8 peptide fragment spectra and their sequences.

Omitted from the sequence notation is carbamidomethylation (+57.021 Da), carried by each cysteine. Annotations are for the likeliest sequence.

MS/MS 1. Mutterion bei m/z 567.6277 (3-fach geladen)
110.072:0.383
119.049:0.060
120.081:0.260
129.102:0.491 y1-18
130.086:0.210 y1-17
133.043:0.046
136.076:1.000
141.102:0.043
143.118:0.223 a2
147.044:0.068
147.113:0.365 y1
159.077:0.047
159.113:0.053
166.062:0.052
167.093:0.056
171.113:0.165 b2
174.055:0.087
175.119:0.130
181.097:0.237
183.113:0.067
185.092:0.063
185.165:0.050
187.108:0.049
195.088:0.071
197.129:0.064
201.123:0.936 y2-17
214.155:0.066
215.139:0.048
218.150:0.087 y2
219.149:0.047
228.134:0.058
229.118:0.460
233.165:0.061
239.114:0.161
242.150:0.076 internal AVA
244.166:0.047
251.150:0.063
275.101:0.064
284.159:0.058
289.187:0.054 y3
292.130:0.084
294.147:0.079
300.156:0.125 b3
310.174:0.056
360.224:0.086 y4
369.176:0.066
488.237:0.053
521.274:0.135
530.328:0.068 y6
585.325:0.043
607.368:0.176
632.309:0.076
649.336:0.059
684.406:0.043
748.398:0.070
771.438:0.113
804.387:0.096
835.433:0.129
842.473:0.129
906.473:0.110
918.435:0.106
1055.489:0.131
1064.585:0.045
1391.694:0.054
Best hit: VAEGDKEDVDLAVAAAK
Est. probability: 0.90
Formula: C72H121N19O28
Precursor error: -0.9 ppm
Matched intensity: 33%
Cleavages seen: 7 of 16
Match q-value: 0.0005
Residues whose order the peaks leave open: V1-A2, G4-L11, A12-V13

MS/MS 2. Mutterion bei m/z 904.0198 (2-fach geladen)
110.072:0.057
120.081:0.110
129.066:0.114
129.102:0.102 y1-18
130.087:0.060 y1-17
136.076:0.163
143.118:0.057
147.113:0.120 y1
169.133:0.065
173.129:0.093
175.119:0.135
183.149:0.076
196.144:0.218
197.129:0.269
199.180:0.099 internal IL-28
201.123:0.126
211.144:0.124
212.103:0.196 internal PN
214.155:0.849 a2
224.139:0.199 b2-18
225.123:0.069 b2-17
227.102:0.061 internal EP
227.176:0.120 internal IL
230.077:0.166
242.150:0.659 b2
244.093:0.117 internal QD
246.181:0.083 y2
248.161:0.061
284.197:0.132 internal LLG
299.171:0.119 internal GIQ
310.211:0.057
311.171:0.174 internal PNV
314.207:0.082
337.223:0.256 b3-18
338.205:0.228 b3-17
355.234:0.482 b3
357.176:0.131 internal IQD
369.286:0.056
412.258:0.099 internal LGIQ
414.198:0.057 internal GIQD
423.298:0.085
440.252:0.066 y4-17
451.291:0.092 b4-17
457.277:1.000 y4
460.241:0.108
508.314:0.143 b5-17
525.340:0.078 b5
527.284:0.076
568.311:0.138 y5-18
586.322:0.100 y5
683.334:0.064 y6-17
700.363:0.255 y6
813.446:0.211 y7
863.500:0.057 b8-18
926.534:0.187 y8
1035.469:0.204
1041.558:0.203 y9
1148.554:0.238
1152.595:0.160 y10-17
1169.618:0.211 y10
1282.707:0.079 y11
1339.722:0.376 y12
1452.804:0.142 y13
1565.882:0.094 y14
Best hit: QILLGIQDLLNEPNVK
Est. probability: 0.99
Formula: C81H139N21O25
Precursor error: -0.0 ppm
Matched intensity: 75%
Cleavages seen: 13 of 15
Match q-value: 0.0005
Source protein: SFRICE_003562 (LOC118268950, A0A2H1VQQ8)
Residues whose order the peaks leave open: Q1-I2, P13-N14

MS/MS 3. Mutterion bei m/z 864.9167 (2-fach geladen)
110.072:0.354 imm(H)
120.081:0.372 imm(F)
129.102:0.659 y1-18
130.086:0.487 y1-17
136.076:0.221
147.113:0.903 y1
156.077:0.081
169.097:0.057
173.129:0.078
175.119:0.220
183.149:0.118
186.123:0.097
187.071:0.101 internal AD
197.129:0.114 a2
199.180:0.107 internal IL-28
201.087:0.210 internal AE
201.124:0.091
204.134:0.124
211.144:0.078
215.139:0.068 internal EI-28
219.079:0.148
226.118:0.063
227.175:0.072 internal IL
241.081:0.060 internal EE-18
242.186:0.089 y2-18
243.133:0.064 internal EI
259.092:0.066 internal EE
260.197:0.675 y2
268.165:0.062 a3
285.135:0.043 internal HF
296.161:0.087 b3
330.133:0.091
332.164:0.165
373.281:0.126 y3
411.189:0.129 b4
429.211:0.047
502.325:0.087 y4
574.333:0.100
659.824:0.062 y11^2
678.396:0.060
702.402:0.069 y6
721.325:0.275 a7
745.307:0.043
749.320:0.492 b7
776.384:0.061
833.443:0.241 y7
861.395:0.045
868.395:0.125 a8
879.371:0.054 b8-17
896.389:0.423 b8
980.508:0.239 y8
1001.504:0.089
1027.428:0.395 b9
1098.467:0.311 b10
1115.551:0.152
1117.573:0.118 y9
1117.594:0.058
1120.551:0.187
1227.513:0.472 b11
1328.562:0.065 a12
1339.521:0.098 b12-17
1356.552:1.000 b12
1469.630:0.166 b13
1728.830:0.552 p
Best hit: [Gln->pyro-Glu]-QLADSNHFMAEEILK
Est. probability: 0.99
Formula: C76H117N19O25S
Precursor error: -0.0 ppm
Matched intensity: 80%
Cleavages seen: 11 of 14
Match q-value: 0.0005
Residues whose order the peaks leave open: Q1-A3, S5-N6

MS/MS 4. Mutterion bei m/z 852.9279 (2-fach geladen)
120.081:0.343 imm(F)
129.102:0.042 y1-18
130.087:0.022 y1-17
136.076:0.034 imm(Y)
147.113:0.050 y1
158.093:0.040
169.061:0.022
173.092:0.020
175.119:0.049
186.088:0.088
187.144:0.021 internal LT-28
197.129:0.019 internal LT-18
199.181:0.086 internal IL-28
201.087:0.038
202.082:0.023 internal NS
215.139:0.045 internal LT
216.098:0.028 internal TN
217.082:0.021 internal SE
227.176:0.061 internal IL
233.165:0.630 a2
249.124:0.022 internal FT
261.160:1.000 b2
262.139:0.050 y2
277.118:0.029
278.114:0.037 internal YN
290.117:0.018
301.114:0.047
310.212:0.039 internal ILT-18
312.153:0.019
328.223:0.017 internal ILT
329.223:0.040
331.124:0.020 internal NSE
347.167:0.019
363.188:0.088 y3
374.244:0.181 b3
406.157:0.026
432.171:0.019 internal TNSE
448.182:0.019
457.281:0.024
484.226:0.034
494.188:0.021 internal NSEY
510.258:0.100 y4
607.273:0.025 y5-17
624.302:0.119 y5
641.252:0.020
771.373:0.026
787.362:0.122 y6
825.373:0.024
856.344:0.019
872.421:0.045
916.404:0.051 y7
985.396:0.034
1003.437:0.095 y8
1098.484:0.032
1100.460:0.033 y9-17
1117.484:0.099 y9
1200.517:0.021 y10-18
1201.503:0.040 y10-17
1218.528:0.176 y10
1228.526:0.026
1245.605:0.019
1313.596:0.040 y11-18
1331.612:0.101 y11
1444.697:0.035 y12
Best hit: IFILTNSEYNFTDK
Est. probability: 0.99
Formula: C79H117N17O25
Precursor error: +0.3 ppm
Matched intensity: 84%
Cleavages seen: 12 of 13
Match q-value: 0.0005
Residues whose order the peaks leave open: I1-F2

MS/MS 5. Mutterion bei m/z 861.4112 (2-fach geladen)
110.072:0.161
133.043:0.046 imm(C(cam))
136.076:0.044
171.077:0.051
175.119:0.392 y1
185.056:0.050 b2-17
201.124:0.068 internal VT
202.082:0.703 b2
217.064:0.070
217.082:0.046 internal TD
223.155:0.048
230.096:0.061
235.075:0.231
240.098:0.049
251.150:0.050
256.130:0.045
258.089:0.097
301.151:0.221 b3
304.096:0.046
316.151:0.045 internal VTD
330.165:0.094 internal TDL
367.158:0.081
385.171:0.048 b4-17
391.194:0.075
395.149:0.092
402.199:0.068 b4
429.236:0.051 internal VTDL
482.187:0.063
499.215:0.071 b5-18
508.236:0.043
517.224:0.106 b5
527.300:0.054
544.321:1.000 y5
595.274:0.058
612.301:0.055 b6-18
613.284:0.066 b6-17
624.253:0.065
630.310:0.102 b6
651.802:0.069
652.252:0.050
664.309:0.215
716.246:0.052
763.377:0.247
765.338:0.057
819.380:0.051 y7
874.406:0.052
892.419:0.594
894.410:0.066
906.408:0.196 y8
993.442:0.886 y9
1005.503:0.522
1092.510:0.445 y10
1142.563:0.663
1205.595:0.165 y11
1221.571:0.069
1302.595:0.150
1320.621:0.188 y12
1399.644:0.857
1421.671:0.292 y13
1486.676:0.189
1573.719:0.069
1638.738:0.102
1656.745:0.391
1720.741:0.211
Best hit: SNVTDLVSSCDPSGKR
Est. probability: 0.99
Formula: C68H116N22O28S
Precursor error: +1.6 ppm
Matched intensity: 47%
Cleavages seen: 10 of 15
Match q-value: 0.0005
Residues whose order the peaks leave open: S1-N2, C10-D11, P12-K15

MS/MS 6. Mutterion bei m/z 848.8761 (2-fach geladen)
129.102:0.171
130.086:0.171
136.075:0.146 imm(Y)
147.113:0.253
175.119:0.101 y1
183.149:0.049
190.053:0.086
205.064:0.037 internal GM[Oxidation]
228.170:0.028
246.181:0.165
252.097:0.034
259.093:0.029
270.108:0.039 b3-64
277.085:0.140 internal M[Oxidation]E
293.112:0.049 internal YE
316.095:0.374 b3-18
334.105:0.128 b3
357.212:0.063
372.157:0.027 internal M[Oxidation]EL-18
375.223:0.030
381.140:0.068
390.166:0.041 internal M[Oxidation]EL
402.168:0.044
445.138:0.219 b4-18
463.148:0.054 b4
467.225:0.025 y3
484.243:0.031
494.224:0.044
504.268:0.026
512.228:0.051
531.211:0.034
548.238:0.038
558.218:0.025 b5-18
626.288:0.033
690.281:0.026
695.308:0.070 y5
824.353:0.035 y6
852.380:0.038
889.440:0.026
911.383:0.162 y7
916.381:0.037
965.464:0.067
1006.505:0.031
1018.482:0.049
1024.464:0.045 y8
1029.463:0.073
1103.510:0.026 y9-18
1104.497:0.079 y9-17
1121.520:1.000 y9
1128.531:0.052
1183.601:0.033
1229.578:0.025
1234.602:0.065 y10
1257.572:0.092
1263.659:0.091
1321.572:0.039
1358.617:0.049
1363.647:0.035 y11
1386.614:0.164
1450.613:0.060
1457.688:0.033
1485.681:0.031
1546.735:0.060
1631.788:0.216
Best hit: EGM[Oxidation]ELPISENNYER
Est. probability: 0.99
Formula: C70H109N19O28S
Precursor error: -2.0 ppm
Matched intensity: 52%
Cleavages seen: 9 of 13
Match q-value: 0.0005
Residues whose order the peaks leave open: E1-M3, Y12-E13

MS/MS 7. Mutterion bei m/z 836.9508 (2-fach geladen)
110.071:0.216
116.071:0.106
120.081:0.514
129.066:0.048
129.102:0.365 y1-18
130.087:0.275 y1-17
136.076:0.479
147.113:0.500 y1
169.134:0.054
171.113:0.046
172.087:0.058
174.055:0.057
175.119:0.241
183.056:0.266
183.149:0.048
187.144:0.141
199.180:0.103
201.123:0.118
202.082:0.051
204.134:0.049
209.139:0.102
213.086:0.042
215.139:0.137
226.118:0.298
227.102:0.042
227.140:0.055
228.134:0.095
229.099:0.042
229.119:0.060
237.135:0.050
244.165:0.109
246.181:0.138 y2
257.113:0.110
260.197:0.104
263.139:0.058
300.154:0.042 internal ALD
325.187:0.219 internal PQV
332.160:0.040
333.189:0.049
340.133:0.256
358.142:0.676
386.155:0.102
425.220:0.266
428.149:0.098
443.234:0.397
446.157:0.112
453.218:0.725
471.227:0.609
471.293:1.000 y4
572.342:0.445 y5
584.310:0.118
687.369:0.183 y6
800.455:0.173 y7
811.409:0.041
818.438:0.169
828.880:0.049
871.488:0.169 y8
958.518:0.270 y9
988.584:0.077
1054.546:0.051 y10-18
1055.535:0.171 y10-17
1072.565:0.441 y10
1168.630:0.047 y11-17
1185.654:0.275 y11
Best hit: CLTILNSALDTPQVK
Est. probability: 0.99
Formula: C72H125N19O24S
Precursor error: +0.3 ppm
Matched intensity: 38%
Cleavages seen: 10 of 14
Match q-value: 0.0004
Source protein: Condensin complex subunit 3 isoform X1 (LOC118274883, A0A9R0DT66)
Residues whose order the peaks leave open: C1-I4, P12-Q13

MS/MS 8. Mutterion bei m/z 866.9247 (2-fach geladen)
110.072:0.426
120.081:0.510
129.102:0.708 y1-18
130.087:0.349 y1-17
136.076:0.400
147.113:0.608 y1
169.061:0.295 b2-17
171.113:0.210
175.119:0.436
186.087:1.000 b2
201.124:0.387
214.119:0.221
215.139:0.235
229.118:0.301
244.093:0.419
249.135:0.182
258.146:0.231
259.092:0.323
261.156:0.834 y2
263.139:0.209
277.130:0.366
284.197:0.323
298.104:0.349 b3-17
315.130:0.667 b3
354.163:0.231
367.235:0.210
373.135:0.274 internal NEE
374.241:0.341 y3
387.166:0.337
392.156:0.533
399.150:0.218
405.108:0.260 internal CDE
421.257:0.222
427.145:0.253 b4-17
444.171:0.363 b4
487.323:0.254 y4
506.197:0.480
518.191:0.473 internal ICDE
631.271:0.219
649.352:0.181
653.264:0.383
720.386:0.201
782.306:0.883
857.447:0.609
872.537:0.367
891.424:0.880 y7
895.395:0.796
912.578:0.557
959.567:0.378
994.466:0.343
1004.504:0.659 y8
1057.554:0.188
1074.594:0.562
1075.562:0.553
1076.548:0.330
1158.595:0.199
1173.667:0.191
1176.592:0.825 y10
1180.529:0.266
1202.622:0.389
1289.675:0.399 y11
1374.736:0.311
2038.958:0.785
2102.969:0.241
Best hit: ANEELTAICDELINK
Est. probability: 0.99
Formula: C72H121N19O28S
Precursor error: -0.0 ppm
Matched intensity: 37%
Cleavages seen: 10 of 14
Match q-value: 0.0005
Residues whose order the peaks leave open: A1-N2, T6-A7, C9-E11

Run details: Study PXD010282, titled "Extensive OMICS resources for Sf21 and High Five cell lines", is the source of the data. Species listed for the study: Spodoptera frugiperda and Trichoplusia ni. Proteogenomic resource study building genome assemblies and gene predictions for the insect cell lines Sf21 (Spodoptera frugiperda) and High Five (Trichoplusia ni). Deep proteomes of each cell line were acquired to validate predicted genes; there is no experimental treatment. enzyme=trypsin. Fragment peaks have been charge-reduced to 1+ wherever their charge could be determined.